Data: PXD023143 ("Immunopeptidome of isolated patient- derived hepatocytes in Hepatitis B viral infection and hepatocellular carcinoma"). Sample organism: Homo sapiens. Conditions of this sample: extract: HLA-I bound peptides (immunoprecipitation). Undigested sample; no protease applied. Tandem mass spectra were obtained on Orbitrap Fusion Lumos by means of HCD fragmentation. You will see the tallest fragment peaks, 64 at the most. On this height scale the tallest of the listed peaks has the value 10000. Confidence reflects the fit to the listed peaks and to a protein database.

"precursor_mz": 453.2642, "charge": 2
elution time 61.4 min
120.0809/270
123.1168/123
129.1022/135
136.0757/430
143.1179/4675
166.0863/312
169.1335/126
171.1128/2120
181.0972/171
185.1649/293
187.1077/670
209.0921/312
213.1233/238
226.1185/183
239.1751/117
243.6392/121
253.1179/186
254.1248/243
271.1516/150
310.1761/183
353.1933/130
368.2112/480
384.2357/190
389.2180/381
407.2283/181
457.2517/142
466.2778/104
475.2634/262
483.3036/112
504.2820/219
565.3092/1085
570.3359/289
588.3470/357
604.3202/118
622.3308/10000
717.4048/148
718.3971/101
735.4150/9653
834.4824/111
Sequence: AVIGGRVSF [80%] or AVLGYLNR [20%]
Different peptides fit this precursor.
Labelled peaks for the leading candidate: 120.0809 = F immonium, 143.1179 = a2, 166.0863 = y1, 171.1128 = b2, 187.1077 = int(VS), 253.1179 = y2, 271.1516 = int(GGR), 368.2112 = y7^2, 384.2357 = int(IGGR), 565.3092 = y5, 604.3202 = y6-18, 622.3308 = y6, 717.4048 = y7-18, 735.4150 = y7, 834.4824 = y8